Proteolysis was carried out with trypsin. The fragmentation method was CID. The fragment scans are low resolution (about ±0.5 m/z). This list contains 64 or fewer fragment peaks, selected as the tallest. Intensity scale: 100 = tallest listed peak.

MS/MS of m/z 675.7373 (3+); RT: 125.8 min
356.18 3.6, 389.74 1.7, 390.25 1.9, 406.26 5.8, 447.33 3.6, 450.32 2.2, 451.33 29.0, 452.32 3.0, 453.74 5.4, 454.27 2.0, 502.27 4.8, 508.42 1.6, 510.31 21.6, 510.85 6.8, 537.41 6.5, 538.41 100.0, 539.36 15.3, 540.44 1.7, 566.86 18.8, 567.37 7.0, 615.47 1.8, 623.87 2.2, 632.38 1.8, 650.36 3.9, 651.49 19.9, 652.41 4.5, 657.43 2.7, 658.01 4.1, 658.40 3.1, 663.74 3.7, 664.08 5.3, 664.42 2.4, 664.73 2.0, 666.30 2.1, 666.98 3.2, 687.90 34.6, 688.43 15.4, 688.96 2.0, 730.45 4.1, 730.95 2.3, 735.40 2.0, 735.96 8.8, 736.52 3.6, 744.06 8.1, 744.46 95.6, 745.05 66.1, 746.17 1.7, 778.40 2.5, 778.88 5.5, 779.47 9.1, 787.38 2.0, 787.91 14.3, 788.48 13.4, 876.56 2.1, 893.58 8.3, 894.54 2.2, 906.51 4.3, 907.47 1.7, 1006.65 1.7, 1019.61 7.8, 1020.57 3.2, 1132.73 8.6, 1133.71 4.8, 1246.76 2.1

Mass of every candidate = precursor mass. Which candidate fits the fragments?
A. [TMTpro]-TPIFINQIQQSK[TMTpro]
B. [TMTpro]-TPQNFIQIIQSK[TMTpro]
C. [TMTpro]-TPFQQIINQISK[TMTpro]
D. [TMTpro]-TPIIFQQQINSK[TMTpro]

C, peptide [TMTpro]-TPFQQIINQISK[TMTpro].

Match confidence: 99%
Fragment matches:
y1 451.33
y2 538.41
y3 651.49
y4 779.47
y5 893.58
y5++ 447.33
y6 1006.65
b1 406.26
b3 650.36
b4 778.40
b5 906.51
b6 1019.61
b6++ 510.31
b7 1132.73
b7++ 566.86
b8 1246.76
b8++ 623.87
b9++ 687.90
b10++ 744.46
b11++ 787.91
y5-NH3 876.56
y1 isotope 452.32
y2 isotope 539.36
y3 isotope 652.41
y5 isotope 894.54
b5 isotope 907.47
b6 isotope 1020.57
b7 isotope 1133.71